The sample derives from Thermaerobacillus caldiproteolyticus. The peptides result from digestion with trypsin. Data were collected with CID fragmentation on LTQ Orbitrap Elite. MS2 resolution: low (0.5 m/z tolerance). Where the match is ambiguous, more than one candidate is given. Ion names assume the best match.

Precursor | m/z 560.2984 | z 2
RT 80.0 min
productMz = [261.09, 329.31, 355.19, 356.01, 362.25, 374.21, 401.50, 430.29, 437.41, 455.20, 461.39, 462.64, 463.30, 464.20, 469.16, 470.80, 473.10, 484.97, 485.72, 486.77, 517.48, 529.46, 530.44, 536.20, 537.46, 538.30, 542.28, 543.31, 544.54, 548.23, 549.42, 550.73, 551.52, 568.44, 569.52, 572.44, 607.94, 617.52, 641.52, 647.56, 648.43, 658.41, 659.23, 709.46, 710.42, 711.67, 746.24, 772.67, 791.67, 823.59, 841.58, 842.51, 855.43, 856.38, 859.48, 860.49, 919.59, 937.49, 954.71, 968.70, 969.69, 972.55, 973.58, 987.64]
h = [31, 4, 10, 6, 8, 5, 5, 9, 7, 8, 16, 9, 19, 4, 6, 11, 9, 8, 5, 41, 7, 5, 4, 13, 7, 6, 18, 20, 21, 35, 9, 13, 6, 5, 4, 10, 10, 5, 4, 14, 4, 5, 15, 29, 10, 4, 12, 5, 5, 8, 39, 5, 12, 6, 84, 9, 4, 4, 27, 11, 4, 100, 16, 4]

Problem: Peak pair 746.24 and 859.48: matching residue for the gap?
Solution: That is a gap of 113.24, so it matches leucine or isoleucine (L/I) (residue mass 113.08).

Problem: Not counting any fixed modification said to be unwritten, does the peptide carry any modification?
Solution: No reportable modification.

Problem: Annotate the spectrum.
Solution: {"261.09": "y2 +IE", "374.21": "y3 +I", "461.39": "y4 +S", "548.23": "y5 +S", "647.56": "y6 +V", "919.59": "y10", "329.31": "b4", "473.10": "b6 +GS", "572.44": "b7 +V", "659.23": "b8 +S", "746.24": "b9 +S", "859.48": "b10 +I", "972.55": "b11 +I", "455.20": "b6-H2O", "841.58": "b10-H2O", "549.42": "y5 isotope", "648.43": "y6 isotope", "842.51": "b10-H2O isotope", "860.49": "b10 isotope", "973.58": "b11 isotope"}

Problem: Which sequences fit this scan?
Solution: TVGAGSVSSIIE
Confidence: very high, 99%